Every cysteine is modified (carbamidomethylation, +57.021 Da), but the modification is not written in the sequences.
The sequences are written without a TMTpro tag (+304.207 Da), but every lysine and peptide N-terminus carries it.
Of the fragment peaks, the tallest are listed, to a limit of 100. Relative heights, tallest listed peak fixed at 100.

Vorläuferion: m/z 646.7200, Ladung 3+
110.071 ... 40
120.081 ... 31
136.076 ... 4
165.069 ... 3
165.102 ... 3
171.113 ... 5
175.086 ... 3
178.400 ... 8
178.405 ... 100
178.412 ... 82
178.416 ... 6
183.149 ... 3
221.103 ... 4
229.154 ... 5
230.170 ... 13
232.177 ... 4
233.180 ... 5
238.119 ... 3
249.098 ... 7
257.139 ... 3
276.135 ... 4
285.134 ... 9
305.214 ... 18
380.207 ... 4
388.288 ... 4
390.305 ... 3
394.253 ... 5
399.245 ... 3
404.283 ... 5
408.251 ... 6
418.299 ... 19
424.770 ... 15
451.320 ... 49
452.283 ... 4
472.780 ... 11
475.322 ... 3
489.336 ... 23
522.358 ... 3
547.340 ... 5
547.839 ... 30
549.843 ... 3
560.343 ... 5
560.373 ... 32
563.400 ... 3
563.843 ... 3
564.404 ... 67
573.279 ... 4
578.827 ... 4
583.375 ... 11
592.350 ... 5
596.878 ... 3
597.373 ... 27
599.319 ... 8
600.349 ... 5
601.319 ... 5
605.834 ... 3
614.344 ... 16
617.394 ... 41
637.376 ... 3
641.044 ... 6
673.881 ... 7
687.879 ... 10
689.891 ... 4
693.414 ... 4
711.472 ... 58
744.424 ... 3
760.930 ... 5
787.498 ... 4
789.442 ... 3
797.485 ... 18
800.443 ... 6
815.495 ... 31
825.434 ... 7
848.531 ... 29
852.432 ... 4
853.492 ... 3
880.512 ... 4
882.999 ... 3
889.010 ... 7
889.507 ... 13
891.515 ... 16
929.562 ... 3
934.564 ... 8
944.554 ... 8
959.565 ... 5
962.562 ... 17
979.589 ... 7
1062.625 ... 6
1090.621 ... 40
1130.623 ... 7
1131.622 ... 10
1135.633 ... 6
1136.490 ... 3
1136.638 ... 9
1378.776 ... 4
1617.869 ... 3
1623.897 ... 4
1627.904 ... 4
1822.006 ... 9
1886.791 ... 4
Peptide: LAAGPTFQHFLK (99%)
Chemical formula: C80[13C]14H146N18[15N]4O21; Precursor mass error: -0.1 ppm; Explained intensity: 52%; Cleavages seen: 10 of 11; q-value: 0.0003; Protein: Mitochondrial tRNA methylthiotransferase CDK5RAP1 (CDK5RAP1, Q96SZ6); Neutral mass: 1937.138 Da; Residues the ladder does not order: P5-T6
Peak labels:
m/z 110.071: H immonium
m/z 120.081: F immonium
m/z 257.139: internal HF-CO
m/z 276.135: internal FQ
m/z 285.134: internal HF
m/z 305.214: tag ion
m/z 390.305: a1
m/z 418.299: b1
m/z 424.770: y4++
m/z 451.320: y1
m/z 489.336: b2
m/z 560.373: b3
m/z 564.404: y2
m/z 605.834: b9-NH3++
m/z 614.344: b9++
m/z 617.394: b4
m/z 641.044: p-NH3+++
m/z 687.879: b10++
m/z 689.891: y9++
m/z 711.472: y3
m/z 744.424: b11++
m/z 760.930: y11++
m/z 787.498: a6
m/z 797.485: b6-H2O
m/z 815.495: b6
m/z 848.531: y4
m/z 934.564: a7
m/z 944.554: b7-H2O
m/z 959.565: y5-NH3
m/z 962.562: b7
m/z 1062.625: a8
m/z 1090.621: b8
m/z 1378.776: y9

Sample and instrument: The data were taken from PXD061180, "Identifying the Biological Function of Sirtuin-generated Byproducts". Sample: Homo sapiens. Recorded for this sample: strain: HCT116; material: cell lysate; extract: soluble fraction after 48-58 °C heat gradient; multiplexed treatments: water control, O-acetyl-ADP-ribose, ADP-ribose, nicotinamide, NAD, AMP (1 mM each). Proteolysis: trypsin. The instrument in this experiment was Orbitrap Fusion Lumos; ions were fragmented by HCD.